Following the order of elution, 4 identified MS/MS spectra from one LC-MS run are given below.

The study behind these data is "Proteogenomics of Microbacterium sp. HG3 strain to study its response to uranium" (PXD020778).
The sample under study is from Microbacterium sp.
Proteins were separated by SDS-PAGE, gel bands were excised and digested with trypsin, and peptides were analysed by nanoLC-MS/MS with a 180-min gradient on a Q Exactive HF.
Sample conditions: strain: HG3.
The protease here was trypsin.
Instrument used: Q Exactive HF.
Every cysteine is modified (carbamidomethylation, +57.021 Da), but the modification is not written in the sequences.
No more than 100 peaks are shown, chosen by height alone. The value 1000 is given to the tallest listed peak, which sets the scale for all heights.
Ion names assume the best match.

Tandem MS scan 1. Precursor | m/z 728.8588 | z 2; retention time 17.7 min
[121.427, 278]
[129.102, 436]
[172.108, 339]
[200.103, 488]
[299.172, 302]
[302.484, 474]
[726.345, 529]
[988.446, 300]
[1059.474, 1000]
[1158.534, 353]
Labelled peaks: a2 172.108 | b2 200.103 | b3 299.172 | y6 726.345 | y8 988.446 | y9 1059.474 | y10 1158.534
Best match: QAVVAFDHGYHGR
Match probability: 0.90
Competing matches: none in contention
Mods: none
Elemental formula: C65H93N21O18
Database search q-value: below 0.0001

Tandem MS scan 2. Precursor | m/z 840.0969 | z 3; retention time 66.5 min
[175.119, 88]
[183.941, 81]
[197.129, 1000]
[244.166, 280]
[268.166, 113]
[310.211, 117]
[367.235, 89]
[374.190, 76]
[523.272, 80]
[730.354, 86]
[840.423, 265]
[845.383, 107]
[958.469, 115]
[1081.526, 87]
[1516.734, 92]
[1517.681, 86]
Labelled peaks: y2 244.166 | b3 268.166 | int IPV 310.211 | b4 367.235 | y6 730.354 | y7 845.383 | y8 958.469
Best match: GIPVIATNHVMAENILDHTTM[+15.9949]PK
Match probability: 0.90
Competing matches: none in contention
Mods: oxidation on M21
Elemental formula: C109H180N30O34S2
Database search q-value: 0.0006

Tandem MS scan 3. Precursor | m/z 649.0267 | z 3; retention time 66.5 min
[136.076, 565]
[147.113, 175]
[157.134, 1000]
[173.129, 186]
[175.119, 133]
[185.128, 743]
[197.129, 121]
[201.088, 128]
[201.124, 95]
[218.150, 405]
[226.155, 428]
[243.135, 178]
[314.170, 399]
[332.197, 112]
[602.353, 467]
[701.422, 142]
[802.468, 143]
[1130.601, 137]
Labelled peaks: imm. Y 136.076 | y1 147.113 | a2 157.134 | b2 185.128 | int AE 201.088 | y2-NH3 201.124 | y2 218.150 | int PK 226.155 | int EL 243.135 | b3 314.170 | y6 602.353 | y7 701.422 | y8 802.468 | y12 1130.601
Best match: LAELYPKGGDVTVGDLVAK
Match probability: 0.90
Competing matches: none in contention
Mods: none
Elemental formula: C88H145N21O28
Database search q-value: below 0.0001

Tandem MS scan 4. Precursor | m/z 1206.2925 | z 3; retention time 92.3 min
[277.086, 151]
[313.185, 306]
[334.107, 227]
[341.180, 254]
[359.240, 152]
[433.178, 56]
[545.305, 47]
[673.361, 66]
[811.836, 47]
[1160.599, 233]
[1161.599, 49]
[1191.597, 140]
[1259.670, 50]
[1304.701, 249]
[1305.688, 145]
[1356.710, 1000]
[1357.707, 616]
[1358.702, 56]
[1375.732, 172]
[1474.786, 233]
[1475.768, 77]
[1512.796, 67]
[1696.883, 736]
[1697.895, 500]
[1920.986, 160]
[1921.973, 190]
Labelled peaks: int M[+15.9949]E 277.086 | int AIQ 313.185 | int M[+15.9949]EG 334.107 | int PSGV 341.180 | y3 359.240 | int VM[+15.9949]EG 433.178 | y5 545.305 | y6 673.361 | y11 1160.599 | y11+i 1161.599 | b12 1191.597 | y12 1259.670 | b13 1304.701 | y13 1356.710 | y13+i 1357.707 | y13+2i 1358.702 | b14 1375.732 | b15 1474.786 | y15 1512.796 | y17 1696.883 | y17+i 1697.895 | b19 1920.986 | b19+i 1921.973
Best match: VLTAGESHGPELIAVM[+15.9949]EGLPSGVPVSSEAIQADLAR
Match probability: 0.90
Competing matches: none in contention
Mods: oxidation on M16
Elemental formula: C156H258N42O54S
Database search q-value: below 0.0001